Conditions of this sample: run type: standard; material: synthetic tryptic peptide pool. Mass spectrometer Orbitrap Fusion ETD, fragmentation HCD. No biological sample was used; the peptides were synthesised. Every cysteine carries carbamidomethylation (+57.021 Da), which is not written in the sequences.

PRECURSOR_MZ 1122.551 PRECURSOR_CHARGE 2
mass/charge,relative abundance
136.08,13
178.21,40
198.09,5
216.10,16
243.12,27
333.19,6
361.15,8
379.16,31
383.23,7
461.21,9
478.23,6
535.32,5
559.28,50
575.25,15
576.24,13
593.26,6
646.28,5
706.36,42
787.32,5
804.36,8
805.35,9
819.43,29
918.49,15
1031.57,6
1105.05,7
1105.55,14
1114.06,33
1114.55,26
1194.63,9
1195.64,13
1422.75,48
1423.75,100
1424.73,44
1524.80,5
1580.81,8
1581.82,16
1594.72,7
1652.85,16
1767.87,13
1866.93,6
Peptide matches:
1. QSYVDAGTPMYLVIFPEGTR (0.99)
PTMs: none
Elemental formula: C102H154N24O31S
Backbone bonds with an ion: 13 of 19
Order not shown by the fragments: Q1-S2, G7-T8, P9-M10, P16-E17, G18-R20
Matched peaks: imm(Y) 136.08, b2-H2O+ 198.09, b2+ 216.10, y3+ 333.19, b3-H2O+ 361.15, b3+ 379.16, b4-NH3+ 461.21, b4+ 478.23, y5+ 559.28, b5-H2O+ 575.25, b5-NH3+ 576.24, b5+ 593.26, b6-H2O+ 646.28, y6+ 706.36, b8-H2O+ 804.36, b8-NH3+ 805.35, y7+ 819.43, y8+ 918.49, y9+ 1031.57, precursor-NH3++ 1114.06, precursor-NH3++ 13C 1114.55, y10+ 1194.63, y12+ 1422.75, y14+ 1580.81